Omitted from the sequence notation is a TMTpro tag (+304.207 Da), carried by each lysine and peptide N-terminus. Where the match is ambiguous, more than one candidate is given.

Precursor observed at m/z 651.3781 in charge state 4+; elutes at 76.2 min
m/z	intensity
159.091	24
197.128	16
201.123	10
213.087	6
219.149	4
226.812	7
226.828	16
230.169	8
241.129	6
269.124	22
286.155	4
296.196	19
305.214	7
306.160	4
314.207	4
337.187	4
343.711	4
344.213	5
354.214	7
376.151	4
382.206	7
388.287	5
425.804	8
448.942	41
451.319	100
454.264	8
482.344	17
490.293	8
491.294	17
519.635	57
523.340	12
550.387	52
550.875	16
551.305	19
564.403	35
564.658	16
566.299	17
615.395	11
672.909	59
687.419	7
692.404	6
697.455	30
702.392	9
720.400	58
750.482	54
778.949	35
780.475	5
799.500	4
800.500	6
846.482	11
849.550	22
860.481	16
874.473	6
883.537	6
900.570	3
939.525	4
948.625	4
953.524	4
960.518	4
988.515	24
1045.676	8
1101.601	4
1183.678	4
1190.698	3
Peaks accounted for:
| m/z | ion |
|---|---|
| 451.32 | y1 |
| 550.39 | y2 |
| 697.46 | y3 |
| 883.54 | y4 |
| 425.80 | b2++ |
| 482.34 | b3++ |
| 550.88 | b4++ |
| 615.40 | b5++ |
| 672.91 | b6++ |
| 448.94 | b6+++ |
| 778.95 | b8++ |
| 519.64 | b8+++ |
| 860.48 | b9++ |
| 953.52 | b10++ |
| 213.09 | DP internal |
| 376.15 | PDY internal |
| 159.09 | Imm-W |
| 305.21 | intact tag |
Matches:
#1 KLIHEDPDYWFVK, high
Bond coverage: 10 of 12; Protein's organism: Bdellovibrio bacteriovorus; Residues the ladder does not order: K1-L2, P7-D8

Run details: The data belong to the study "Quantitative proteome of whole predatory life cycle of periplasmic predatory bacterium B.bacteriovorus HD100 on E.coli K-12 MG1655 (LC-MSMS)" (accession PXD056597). The sample derives from Bdellovibrio bacteriovorus HD100. Sample conditions: strain: HD100 and K-12 MG1655; material: cell pellet; genotype: wild type; medium: Ca/HEPES buffer. Peptides were produced with trypsin as the protease. Tandem mass spectra were obtained on Orbitrap Fusion Lumos.